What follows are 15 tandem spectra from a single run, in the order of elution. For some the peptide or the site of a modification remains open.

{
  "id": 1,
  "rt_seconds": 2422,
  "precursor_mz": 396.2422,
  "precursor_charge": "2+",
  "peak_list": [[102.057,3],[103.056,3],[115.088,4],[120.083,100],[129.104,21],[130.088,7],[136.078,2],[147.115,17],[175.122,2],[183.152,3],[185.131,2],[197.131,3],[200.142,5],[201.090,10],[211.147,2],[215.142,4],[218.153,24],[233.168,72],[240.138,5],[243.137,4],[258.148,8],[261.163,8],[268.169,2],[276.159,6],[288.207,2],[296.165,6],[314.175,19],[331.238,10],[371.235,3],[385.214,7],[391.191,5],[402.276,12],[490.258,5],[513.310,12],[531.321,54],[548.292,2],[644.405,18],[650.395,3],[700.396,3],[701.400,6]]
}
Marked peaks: 147.115 [y1], 218.153 [y2], 331.238 [y3], 402.276 [y4], 531.321 [y5], 644.405 [y6], 261.163 [b2], 129.104 [y1-H2O], 130.088 [y1-NH3], 200.142 [y2-H2O], 513.310 [y5-H2O], 233.168 [a2], 185.131 [int. AL], 201.090 [int. EA], 215.142 [int. IE-CO], 243.137 [int. IE], 296.165 [int. IEA-H2O], 314.175 [int. IEA], 385.214 [int. EALA], 102.057 [imm. E], 120.083 [imm. F]
Likeliest peptide: FIEALAK
Confidence in the match: very high
Molecular formula: C38H62N8O10
Protein's organism: Carnobacterium divergens
Neutral mass: 790.470 Da
Order not shown by the fragments: none

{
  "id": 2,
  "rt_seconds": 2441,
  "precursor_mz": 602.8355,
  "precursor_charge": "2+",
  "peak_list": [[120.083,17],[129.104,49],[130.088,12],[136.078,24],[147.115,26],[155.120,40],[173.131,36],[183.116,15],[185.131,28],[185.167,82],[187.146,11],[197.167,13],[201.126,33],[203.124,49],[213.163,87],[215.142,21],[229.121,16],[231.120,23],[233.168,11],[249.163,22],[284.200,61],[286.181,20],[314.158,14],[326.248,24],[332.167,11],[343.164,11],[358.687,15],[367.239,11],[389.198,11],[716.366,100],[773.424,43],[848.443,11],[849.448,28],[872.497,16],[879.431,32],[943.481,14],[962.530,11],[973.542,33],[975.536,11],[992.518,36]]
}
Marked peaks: 147.115 [y1], 716.366 [y6], 358.687 [y6++], 879.431 [y7], 992.518 [y8], 213.163 [b2], 326.248 [b3], 129.104 [y1-H2O], 130.088 [y1-NH3], 185.167 [a2], 136.078 [imm. Y]
Likeliest peptide: LVLYPNEQTK
Confidence in the match: high
Molecular formula: C55H89N13O17
Protein's organism: Carnobacterium divergens
Neutral mass: 1203.656 Da
Order not shown by the fragments: L1-V2, P5-T9

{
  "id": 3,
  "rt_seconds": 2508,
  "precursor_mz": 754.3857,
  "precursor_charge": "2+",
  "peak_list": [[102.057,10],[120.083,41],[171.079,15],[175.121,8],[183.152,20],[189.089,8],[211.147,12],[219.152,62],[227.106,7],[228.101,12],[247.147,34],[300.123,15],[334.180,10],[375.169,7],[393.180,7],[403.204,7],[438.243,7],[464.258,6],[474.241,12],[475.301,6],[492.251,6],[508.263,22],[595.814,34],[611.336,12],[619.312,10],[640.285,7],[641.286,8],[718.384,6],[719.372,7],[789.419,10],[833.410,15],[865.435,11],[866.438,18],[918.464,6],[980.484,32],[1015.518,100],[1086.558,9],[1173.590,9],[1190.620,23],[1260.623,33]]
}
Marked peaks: 719.372 [y7], 833.410 [y8], 980.484 [y9], 1190.620 [y11], 595.814 [y11++], 189.089 [b2], 1173.590 [y11-NH3], 171.079 [b2-H2O], 300.123 [b3-H2O], 102.057 [imm. E], 120.083 [imm. F]
Likeliest peptide: TSEPIFNEDAGTVK
Confidence in the match: high
Molecular formula: C65H102N16O25
Protein's organism: Carnobacterium divergens
Neutral mass: 1506.757 Da
Order not shown by the fragments: T1-S2, P4-I5, E8-K14
Apparently also in the isolation window: FVSSAPEAVVESER (2+), giving 175.121 [y1], 247.147 [b2], 334.180 [b3], 492.251 [b5], 619.312 [y5], 718.384 [y6], 789.419 [y7], 918.464 [y8], 1015.518 [y9], 1086.558 [y10], 1260.623 [y12]

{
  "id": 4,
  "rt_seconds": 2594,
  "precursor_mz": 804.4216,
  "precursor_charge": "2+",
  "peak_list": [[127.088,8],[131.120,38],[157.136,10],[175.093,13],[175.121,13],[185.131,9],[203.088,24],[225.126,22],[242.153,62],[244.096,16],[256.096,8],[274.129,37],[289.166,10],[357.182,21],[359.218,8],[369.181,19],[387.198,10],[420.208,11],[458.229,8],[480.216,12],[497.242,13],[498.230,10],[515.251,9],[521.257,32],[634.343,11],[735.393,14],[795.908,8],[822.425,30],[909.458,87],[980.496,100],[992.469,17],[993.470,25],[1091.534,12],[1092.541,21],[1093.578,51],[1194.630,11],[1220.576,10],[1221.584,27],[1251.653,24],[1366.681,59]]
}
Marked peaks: 175.121 [y1], 289.166 [y2], 420.208 [y3], 521.257 [y4], 634.343 [y5], 735.393 [y6], 822.425 [y7], 909.458 [y8], 980.496 [y9], 1093.578 [y10], 1194.630 [y11], 1251.653 [y12], 1366.681 [y13], 242.153 [b2], 357.182 [b3], 515.251 [b5], 225.126 [b2-NH3], 497.242 [b5-H2O], 498.230 [b5-NH3], 795.908 [precursor-NH3++], 157.136 [int. LA-CO], 185.131 [int. LA], 244.096 [int. QD]
Likeliest peptide: LQDGTLASSTITMNR
Confidence in the match: very high
Molecular formula: C65H114N20O25S
Protein's organism: Carnobacterium divergens
Neutral mass: 1606.829 Da
Order not shown by the fragments: L1-Q2

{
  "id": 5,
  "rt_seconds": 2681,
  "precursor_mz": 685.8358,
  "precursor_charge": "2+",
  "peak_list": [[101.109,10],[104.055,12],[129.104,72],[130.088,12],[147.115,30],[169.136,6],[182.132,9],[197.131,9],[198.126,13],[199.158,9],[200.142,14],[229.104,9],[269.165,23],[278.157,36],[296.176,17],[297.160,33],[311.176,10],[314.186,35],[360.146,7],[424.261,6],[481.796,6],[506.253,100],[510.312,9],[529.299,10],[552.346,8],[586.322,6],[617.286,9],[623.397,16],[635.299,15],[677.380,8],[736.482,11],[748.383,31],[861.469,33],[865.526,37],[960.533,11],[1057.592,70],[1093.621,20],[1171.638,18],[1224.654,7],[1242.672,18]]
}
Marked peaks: 147.115 [y1], 130.088 [y1-NH3], 278.157 [y5-H2O++]
Likeliest peptide: YDLYENESPLK
Confidence in the match: low
Neutral mass: 1369.657 Da

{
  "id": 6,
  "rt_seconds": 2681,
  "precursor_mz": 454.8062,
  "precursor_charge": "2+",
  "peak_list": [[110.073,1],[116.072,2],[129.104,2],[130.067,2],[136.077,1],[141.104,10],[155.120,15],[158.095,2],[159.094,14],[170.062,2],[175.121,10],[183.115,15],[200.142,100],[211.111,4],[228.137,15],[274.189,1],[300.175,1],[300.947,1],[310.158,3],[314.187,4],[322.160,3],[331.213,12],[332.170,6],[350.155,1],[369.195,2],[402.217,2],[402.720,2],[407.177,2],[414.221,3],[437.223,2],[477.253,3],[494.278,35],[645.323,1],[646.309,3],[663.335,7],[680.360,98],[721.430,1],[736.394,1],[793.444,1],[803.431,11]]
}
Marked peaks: 129.104 [y1-H2O], 110.073 [imm. H]
Likeliest peptide: HLLLALTK
Confidence in the match: low
Neutral mass: 907.598 Da

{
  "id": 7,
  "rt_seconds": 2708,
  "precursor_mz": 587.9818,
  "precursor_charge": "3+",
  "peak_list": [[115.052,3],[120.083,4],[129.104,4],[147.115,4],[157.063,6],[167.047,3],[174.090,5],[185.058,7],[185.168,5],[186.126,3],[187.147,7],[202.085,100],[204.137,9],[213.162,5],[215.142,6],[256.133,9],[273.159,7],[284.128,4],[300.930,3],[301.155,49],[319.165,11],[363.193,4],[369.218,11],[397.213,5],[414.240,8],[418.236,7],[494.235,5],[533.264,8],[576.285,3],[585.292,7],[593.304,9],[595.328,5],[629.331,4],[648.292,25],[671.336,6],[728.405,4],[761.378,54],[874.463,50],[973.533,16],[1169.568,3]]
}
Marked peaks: 147.115 [y1], 363.193 [y3], 494.235 [y4], 593.304 [y5], 629.331 [b6], 728.405 [b7], 414.240 [b8++], 129.104 [y1-H2O]
Likeliest peptide: GSQDKIVVDNIVMSEK
Confidence in the match: high
Molecular formula: C74H128N20O27S
Protein's organism: Carnobacterium divergens
Neutral mass: 1760.924 Da
Order not shown by the fragments: G1-I6, D9-I11, S14-E15

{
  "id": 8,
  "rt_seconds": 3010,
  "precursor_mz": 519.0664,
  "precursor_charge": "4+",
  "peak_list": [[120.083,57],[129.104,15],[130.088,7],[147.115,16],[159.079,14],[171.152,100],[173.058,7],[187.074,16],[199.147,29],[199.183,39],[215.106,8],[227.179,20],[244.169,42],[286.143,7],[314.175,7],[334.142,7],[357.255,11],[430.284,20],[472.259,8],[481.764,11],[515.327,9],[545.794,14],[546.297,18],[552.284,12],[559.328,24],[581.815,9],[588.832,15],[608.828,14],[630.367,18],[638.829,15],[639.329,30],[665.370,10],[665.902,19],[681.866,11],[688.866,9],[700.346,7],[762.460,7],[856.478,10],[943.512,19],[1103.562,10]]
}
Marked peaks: 430.284 [y4], 559.328 [y5], 630.367 [y6], 665.902 [b13++]
Likeliest peptide: SKLGVVVVSHVPQIAEGVVR
Confidence in the match: low
Neutral mass: 2072.236 Da

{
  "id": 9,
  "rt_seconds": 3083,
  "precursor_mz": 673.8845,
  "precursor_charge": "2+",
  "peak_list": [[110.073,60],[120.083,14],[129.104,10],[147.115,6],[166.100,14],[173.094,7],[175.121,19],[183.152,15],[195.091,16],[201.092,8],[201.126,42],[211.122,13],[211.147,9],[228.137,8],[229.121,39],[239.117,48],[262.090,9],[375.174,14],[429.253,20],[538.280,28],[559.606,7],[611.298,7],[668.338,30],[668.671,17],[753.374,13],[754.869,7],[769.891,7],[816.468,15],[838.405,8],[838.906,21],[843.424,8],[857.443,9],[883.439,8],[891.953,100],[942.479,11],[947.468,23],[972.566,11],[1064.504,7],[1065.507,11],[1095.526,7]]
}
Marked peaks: 147.115 [y1], 816.468 [y8], 972.566 [y10], 228.137 [b3], 120.083 [imm. F]
Likeliest peptide: GGLFGVGIGQSVQK
Confidence in the match: high
Molecular formula: C60H99N17O18
Neutral mass: 1345.754 Da
Order not shown by the fragments: G1-L3, G5-V6, G7-Q13

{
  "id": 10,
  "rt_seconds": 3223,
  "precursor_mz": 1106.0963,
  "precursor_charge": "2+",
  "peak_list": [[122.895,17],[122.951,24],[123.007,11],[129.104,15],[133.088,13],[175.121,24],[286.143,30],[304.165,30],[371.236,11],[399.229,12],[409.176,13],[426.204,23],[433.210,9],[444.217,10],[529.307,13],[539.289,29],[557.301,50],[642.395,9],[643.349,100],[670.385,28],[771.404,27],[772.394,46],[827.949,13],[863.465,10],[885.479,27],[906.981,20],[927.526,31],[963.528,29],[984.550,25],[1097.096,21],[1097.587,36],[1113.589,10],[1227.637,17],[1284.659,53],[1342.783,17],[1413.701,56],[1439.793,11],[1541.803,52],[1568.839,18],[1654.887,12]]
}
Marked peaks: 175.121 [y1], 304.165 [y2], 433.210 [y3], 643.349 [y5], 772.394 [y6], 885.479 [y7], 1113.589 [y9], 1284.659 [y11], 1413.701 [y12], 1541.803 [y13], 771.404 [y13++], 1654.887 [y14], 827.949 [y14++], 863.465 [y15++], 906.981 [y16++], 963.528 [y17++], 286.143 [b3], 399.229 [b4], 557.301 [b6], 670.385 [b7], 927.526 [b9], 984.550 [b10], 1227.637 [b12], 1439.793 [b14], 1568.839 [b15], 539.289 [b6-H2O], 371.236 [a4], 529.307 [a6], 1097.096 [precursor-H2O++], 1097.587 [precursor-NH3++]
Likeliest peptide: GLDISAIKEGNEVIEPLEER
Confidence in the match: very high
Molecular formula: C95H159N25O35
Protein's organism: Carnobacterium divergens
Neutral mass: 2210.178 Da
Order not shown by the fragments: G1-D3, P16-L17

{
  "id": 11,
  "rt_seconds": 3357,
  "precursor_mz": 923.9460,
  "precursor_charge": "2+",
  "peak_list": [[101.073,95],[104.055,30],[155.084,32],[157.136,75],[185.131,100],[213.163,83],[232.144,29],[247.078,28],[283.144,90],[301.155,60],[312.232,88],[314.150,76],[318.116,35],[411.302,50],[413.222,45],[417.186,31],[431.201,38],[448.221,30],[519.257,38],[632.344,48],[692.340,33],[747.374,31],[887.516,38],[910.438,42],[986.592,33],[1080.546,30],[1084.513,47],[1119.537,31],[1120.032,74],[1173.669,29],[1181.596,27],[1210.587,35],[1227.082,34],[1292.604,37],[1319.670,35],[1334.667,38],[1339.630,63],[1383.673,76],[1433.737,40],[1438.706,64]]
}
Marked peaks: 1383.673 [y11], 692.340 [y11++], 301.155 [b3], 155.084 [b2-H2O], 283.144 [b3-H2O], 104.055 [imm. M]
Likeliest peptide: ATQYPDIEM[+15.9949]MDILYK
Confidence in the match: very low
Other candidates: ATQYPDIEMM[+15.9949]DILYK, very low
Neutral mass: 1845.877 Da

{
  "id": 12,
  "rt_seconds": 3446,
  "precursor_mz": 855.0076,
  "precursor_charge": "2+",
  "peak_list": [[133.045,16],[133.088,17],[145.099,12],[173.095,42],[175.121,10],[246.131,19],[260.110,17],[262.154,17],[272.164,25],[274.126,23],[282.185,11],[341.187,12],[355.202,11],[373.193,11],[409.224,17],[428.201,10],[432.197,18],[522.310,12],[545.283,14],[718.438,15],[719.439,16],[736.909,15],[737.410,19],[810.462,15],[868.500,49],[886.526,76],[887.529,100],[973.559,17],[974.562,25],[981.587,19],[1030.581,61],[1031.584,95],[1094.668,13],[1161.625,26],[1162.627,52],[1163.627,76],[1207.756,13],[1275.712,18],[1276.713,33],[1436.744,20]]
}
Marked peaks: 868.500 [y8], 981.587 [y9], 1094.668 [y10], 1207.756 [y11]
Likeliest peptide: LSDSVLLLPNPQTIAK
Confidence in the match: high
Molecular formula: C77H133N19O24
Neutral mass: 1708.001 Da
Order not shown by the fragments: L1-V5, P9-K16

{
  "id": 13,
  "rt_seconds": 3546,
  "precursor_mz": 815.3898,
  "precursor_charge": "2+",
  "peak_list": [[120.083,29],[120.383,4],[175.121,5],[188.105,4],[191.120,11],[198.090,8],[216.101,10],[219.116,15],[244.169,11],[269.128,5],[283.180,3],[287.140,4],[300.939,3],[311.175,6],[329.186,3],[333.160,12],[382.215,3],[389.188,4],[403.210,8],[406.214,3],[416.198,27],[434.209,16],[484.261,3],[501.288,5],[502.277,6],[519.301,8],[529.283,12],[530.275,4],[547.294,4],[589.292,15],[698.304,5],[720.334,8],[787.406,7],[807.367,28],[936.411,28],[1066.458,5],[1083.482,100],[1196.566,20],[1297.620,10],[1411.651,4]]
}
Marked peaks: 175.121 [y1], 403.210 [y3], 589.292 [y4], 720.334 [y5], 807.367 [y6], 936.411 [y7], 1083.482 [y8], 1196.566 [y9], 1297.620 [y10], 1411.651 [y11], 219.116 [b2], 333.160 [b3], 434.209 [b4], 547.294 [b5], 1066.458 [y8-NH3], 416.198 [b4-H2O], 529.283 [b5-H2O], 191.120 [a2], 406.214 [a4], 519.301 [a5], 188.105 [int. NT-CO], 198.090 [int. NT-H2O], 216.101 [int. NT], 269.128 [int. ANT-H2O], 287.140 [int. ANT], 311.175 [int. NTI-H2O], 329.186 [int. NTI], 120.083 [imm. F]
Likeliest peptide: FANTIFESMWNNR
Confidence in the match: very high
Molecular formula: C73H104N20O21S
Protein's organism: Carnobacterium divergens
Neutral mass: 1628.765 Da
Order not shown by the fragments: F1-A2

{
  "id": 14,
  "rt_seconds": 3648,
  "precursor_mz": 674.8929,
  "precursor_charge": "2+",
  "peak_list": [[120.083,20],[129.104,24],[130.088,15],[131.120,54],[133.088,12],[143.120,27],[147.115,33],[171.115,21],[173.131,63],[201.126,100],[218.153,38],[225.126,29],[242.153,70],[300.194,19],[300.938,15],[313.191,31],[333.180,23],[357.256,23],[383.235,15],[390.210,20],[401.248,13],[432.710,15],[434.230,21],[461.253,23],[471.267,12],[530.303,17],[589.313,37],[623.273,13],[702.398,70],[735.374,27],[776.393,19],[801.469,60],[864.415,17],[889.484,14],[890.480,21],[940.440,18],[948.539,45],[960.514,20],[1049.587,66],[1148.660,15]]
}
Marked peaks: 461.253 [y4], 589.313 [y5], 702.398 [y6], 801.469 [y7], 948.539 [y8], 1049.587 [y9], 1148.660 [y10], 201.126 [b2], 300.194 [b3], 401.248 [b4], 383.235 [b4-H2O], 530.303 [b5-H2O], 173.131 [a2], 242.153 [int. LQ], 313.191 [int. LQA], 120.083 [imm. F]
Likeliest peptide: SLVTFVLQATNR
Confidence in the match: very high
Molecular formula: C60H101N17O18
Protein's organism: Carnobacterium divergens
Neutral mass: 1347.771 Da
Order not shown by the fragments: S1-L2, A9-R12

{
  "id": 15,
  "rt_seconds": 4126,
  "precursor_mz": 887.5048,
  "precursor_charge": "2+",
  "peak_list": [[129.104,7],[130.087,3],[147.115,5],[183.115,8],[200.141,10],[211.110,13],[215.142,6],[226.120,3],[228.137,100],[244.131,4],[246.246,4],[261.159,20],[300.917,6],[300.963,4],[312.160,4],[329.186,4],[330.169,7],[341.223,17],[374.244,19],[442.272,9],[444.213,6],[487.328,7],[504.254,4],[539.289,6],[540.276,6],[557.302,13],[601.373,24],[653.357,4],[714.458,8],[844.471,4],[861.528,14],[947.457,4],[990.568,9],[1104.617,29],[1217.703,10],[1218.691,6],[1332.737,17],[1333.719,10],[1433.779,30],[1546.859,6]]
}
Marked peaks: 147.115 [y1], 261.159 [y2], 374.244 [y3], 487.328 [y4], 601.373 [y5], 714.458 [y6], 861.528 [y7], 990.568 [y8], 1104.617 [y9], 1217.703 [y10], 1332.737 [y11], 1433.779 [y12], 1546.859 [y13], 228.137 [b2], 341.223 [b3], 442.272 [b4], 557.302 [b5], 129.104 [y1-H2O], 130.087 [y1-NH3], 244.131 [y2-NH3], 211.110 [b2-NH3], 539.289 [b5-H2O], 540.276 [b5-NH3], 653.357 [b6-NH3], 200.141 [a2], 215.142 [int. IT], 312.160 [int. ITD-H2O], 329.186 [int. NIT], 330.169 [int. ITD], 444.213 [int. NITD], 504.254 [int. INEF]
Likeliest peptide: LNITDINEFINILNK
Confidence in the match: very high
Molecular formula: C80H132N20O25
Neutral mass: 1772.995 Da
Order not shown by the fragments: L1-N2

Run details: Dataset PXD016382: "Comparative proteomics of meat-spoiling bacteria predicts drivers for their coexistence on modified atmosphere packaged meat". Conditions of this sample: material: bacterial cells; medium: meat simulation medium; time: exponential growth phase. Digested with trypsin. The spectra come from Q Exactive HF-X, and fragmentation was by HCD.